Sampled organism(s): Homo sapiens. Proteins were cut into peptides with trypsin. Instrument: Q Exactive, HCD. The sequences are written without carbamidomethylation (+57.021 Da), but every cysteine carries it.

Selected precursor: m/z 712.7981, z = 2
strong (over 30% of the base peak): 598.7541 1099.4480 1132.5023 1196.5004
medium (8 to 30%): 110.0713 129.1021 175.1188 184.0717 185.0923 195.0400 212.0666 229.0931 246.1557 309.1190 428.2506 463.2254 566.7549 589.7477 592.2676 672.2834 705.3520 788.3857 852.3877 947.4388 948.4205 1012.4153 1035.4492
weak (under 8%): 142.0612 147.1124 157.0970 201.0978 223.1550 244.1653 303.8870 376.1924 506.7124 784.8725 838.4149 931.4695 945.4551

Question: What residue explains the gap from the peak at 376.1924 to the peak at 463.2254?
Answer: Difference 87.0330, in line with serine (S) (residue mass 87.0320).

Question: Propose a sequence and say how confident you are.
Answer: NNPSCM(+15.99)LESSNR, confident

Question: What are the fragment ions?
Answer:
m/z 175.12: y1 +R
m/z 376.19: y3 +SN
m/z 463.23: y4 +S
m/z 592.27: y5 +E
m/z 705.35: y6 +L
m/z 852.39: y7 +M(+15.99)
m/z 1012.42: y8 +C
m/z 506.71: y8²⁺
m/z 1099.45: y9 +S
m/z 1196.50: y10 +P
m/z 598.75: y10²⁺
m/z 229.09: b2 +NN
m/z 788.39: y7-CH4SO
m/z 948.42: y8-CH4SO
m/z 1035.45: y9-CH4SO
m/z 1132.50: y10-CH4SO
m/z 566.75: y10-CH4SO²⁺
m/z 589.75: y10-H2O²⁺
m/z 212.07: b2-NH3
m/z 309.12: b3-NH3
m/z 201.10: a2
m/z 157.10: internal PS-CO
m/z 185.09: internal PS

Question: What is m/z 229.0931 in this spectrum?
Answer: You are looking at b2 at m/z 229.0931, which corresponds to the first 2 residues (NN), charge 1+.

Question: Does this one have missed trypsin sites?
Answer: No missed sites.

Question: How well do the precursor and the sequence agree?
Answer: The error is -0.3 ppm, given a calculated m/z of 712.7983.

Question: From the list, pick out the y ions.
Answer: y1, y3, y4, y5, y6, y7, y8, y9 and y10.